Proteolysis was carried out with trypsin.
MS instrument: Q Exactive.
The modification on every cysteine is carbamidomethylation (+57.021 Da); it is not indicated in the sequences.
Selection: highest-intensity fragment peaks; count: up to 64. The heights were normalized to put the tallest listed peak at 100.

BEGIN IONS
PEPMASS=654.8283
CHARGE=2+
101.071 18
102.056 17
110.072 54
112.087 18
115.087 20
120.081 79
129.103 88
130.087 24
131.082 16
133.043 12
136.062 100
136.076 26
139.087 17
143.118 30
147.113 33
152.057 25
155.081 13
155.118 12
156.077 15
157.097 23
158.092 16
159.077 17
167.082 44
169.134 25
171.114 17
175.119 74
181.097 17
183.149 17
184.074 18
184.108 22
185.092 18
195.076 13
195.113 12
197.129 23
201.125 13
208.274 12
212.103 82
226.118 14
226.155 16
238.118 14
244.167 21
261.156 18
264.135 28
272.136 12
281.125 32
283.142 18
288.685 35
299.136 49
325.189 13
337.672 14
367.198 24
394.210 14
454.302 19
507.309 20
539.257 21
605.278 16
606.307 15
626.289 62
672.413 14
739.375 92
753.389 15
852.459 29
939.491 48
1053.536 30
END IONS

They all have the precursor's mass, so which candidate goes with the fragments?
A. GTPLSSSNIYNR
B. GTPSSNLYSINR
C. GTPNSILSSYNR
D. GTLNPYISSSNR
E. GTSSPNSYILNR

The answer is C, GTPNSILSSYNR. Matched ions (b and y): 3 for A, 3 for B, 8 for C, 2 for D and 2 for E.

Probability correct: 0.99
Fragment ions:
112.087,Imm-R-NH3
131.082,a2
136.076,Imm-Y
158.092,y1-NH3
159.077,b2
175.119,y1
238.118,b3-H2O
272.136,y2-NH3
281.125,int. PNS-H2O
299.136,int. PNS
539.257,y4
626.289,y5
739.375,y6
852.459,y7
939.491,y8
1053.536,y9